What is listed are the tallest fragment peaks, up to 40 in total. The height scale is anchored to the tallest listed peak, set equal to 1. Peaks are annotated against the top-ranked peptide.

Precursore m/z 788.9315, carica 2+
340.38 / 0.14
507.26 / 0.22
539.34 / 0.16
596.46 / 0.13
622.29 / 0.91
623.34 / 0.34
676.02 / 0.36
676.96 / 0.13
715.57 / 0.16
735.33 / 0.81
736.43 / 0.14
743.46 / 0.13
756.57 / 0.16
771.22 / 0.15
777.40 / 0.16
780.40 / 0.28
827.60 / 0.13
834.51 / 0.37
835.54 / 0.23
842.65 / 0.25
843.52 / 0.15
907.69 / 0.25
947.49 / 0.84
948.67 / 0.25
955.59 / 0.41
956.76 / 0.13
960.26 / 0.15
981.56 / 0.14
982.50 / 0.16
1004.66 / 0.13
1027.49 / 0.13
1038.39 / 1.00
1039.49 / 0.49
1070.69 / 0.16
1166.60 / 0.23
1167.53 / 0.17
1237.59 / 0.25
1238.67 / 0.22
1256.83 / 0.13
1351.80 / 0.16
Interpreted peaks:
507.26	y5+
622.29	y6+
735.33	y7+
834.51	y8+
981.56	y9+
1038.39	y10+
1166.60	y11+
1237.59	y12+
676.02	y13++
340.38	b3+
539.34	b5+
596.46	b6+
743.46	b7+
842.65	b8+
955.59	b9+
1070.69	b10+
1256.83	b12+
623.34	y6+ 13C
736.43	y7+ 13C
835.54	y8+ 13C
843.52	b8+ 13C
956.76	b9+ 13C
1039.49	y10+ 13C
1167.53	y11+ 13C
Interpretation: ILLAQGFVIN(deam)GESSK
Certainty: secure, 99%
Other contenders: n/a
Modifications: deamidation on N10; Formula: C71H117N17O23; Calculated monoisotopic mass: 1575.8508 Da; Precursor mass error: -1.5 ppm; Share of listed intensity explained: 68%; Backbone bonds with an ion: 10 of 14; Precursor neutral mass: 1575.848 Da; Stretches of unproven order: G11-E12, S13-K15

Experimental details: Organisms in this study: Bathymodiolus thermophilus and Bathymodiolus azoricus. Sample conditions: material: gill tissue. Peptides were produced with trypsin as the protease. Fragment tolerance: 0.5 m/z.